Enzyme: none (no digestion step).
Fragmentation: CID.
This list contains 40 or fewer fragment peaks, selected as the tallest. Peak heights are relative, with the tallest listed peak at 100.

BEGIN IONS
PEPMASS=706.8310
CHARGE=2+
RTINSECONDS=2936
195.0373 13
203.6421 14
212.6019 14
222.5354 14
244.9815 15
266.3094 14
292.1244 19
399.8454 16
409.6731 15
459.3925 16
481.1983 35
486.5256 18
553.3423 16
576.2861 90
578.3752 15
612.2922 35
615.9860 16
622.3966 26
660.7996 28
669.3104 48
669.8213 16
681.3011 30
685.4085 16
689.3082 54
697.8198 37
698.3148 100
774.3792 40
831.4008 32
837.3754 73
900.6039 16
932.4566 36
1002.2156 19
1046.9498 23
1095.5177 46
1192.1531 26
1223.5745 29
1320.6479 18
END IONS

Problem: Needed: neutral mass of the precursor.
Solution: By the relation M = (m/z − 1.00728) × 2, M is 1411.647 Da.

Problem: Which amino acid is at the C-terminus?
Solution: Glycine [G].

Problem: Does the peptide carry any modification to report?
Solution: None.

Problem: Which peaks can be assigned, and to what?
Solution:
y4	481.1983
y8	837.3754
b5	576.2861
b7	774.3792
b8	831.4008
b9	932.4566
b10	1095.5177
b11	1223.5745
b11²⁺	612.2922
b12²⁺	669.3104
b12-NH3²⁺	660.7996
prec-H2O²⁺	697.8198
prec-NH3²⁺	698.3148

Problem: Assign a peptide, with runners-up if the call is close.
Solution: FRTGNPTGTYQNG
Chance of being right: 0.99

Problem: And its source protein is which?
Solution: Probable ATP-dependent RNA helicase DDX5 (DDX5, P17844), residues 558 to 570.

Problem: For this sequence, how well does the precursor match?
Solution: The error is -0.4 ppm, given a calculated m/z of 706.8313.

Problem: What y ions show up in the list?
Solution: y4 and y8.